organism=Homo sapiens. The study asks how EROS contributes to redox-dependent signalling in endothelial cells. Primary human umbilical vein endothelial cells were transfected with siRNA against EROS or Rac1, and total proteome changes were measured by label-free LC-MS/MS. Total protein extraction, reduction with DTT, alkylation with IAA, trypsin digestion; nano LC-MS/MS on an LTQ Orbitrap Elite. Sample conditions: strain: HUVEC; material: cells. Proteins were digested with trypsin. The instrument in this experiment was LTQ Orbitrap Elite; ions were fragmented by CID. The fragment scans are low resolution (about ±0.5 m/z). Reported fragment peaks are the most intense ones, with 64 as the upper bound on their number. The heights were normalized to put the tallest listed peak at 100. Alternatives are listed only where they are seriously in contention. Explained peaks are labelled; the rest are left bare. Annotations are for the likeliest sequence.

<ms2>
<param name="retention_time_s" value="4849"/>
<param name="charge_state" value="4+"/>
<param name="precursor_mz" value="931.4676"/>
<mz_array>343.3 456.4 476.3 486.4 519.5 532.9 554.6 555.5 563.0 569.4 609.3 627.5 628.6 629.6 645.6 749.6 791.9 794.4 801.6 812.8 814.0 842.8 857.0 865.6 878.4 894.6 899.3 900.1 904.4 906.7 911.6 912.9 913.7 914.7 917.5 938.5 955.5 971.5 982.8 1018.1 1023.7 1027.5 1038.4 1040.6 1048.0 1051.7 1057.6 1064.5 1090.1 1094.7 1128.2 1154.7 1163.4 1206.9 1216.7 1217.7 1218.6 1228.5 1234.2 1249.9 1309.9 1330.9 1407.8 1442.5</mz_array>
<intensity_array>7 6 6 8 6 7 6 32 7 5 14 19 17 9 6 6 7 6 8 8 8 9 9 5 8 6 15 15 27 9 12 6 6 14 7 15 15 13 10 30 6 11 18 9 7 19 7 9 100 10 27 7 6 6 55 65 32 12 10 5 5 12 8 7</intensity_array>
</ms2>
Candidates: no confident match
Measured neutral mass: 3721.841 Da